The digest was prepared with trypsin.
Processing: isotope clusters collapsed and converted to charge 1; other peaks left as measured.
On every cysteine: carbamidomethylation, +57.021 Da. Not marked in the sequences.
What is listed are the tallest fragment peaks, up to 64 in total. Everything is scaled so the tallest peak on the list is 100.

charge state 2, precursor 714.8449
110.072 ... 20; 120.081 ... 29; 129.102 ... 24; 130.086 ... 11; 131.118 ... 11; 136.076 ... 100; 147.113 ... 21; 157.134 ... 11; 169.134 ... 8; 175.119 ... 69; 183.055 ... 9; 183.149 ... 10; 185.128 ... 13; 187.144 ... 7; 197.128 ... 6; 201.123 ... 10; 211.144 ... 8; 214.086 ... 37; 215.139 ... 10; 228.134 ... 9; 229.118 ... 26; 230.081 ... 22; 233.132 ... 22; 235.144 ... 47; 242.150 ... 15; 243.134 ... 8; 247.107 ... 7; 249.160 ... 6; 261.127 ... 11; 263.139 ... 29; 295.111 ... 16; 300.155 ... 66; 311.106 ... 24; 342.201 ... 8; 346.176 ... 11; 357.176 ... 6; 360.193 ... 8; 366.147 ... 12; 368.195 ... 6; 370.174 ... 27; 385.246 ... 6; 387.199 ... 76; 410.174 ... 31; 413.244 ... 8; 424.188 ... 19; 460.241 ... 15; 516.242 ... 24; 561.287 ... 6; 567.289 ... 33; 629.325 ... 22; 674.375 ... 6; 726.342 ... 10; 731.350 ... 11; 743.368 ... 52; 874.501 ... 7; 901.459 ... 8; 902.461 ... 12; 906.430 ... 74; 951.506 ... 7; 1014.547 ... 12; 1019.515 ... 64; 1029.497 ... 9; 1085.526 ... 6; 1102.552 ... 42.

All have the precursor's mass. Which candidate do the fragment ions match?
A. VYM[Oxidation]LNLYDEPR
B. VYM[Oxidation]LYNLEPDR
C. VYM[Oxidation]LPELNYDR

B fits best. The number of matched b and y ions is 6 for A, 9 for B and 5 for C.

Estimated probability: 0.99
Peak annotations: y1 +R at 175.12, y3 +PD at 387.20, y4 +E at 516.24, y5 +L at 629.33, y6 +N at 743.37, y7 +Y at 906.43, y8 +L at 1019.52, b2 +VY at 263.14, b3 +M[Oxidation] at 410.17, y3-NH3 at 370.17, y6-NH3 at 726.34, y9-CH4SO at 1102.55, b3-CH4SO at 346.18, a2 at 235.14, internal LE-CO at 215.14, internal NL at 228.13, internal M[Oxidation]L-CO at 233.13, internal LE at 243.13, internal M[Oxidation]L at 261.13, internal YM[Oxidation] at 311.11, internal NLE at 357.18, internal YM[Oxidation]L at 424.19, immonium Y at 136.08